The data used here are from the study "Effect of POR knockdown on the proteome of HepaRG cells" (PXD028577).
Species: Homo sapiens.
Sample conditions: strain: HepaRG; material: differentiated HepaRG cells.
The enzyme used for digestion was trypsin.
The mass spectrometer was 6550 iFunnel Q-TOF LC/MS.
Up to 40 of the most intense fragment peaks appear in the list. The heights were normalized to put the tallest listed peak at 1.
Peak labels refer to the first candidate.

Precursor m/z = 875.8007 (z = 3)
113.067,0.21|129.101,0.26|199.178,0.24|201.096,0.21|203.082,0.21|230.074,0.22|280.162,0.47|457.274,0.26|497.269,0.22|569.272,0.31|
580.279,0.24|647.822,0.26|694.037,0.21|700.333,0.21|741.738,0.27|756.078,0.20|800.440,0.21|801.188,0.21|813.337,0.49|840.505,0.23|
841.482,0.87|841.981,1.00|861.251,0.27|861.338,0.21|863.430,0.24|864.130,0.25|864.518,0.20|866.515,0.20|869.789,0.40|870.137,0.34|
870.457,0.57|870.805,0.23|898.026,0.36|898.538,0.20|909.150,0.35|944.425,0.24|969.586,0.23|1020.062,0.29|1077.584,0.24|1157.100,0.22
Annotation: 457.274: y4, 841.482: y16^2, 898.026: y17^2, 1020.062: y19^2, 944.425: b8, 129.101: y1-18, 569.272: b5-18, 813.337: b7-18, 869.789: prec-18^3, 870.137: prec-17^3, 841.981: y16^2+i
ID: EPVFNDELPASILC(cam)GIVSVKPNVK, probability 60%